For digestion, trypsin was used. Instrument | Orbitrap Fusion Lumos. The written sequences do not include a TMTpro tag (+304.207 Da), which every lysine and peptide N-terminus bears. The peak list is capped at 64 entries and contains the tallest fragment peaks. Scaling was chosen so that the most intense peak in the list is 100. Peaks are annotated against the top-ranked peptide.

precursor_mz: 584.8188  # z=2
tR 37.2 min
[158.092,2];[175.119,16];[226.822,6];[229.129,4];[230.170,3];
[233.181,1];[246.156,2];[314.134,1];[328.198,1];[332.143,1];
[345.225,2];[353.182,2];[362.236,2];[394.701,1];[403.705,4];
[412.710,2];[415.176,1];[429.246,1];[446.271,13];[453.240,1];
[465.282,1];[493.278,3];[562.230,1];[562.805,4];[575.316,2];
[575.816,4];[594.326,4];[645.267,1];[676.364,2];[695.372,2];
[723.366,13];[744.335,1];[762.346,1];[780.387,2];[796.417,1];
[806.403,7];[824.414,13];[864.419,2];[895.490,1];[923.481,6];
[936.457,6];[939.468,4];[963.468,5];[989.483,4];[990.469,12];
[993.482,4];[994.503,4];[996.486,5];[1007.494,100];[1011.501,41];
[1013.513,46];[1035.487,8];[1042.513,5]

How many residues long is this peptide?
8 residues.

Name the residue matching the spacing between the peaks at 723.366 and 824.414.
gap=101.048; residue=threonine (T); residue mass=101.048

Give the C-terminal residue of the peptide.
R, arginine.

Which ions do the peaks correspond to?
175.119: y1 +R | 246.156: y2 +A | 345.225: y3 +V | 446.271: y4 +T | 575.316: y5 +E | 676.364: y6 +T | 362.236: b1 +G | 493.278: b2 +M | 594.326: b3 +T | 723.366: b4 +E | 824.414: b5 +T | 923.481: b6 +V | 158.092: y1-NH3 | 229.129: y2-NH3 | 328.198: y3-NH3 | 429.246: y4-NH3 | 806.403: b5-H2O | 465.282: a2 | 695.372: a4 | 796.417: a5 | 895.490: a6 | 575.816: precursor-H2O 2+ | 314.134: int TET-H2O | 332.143: int TET

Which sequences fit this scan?
GMTETVAR, 0.99

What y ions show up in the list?
y1, y2, y3, y4, y5 and y6.

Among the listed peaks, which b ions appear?
b1, b2, b3, b4, b5 and b6.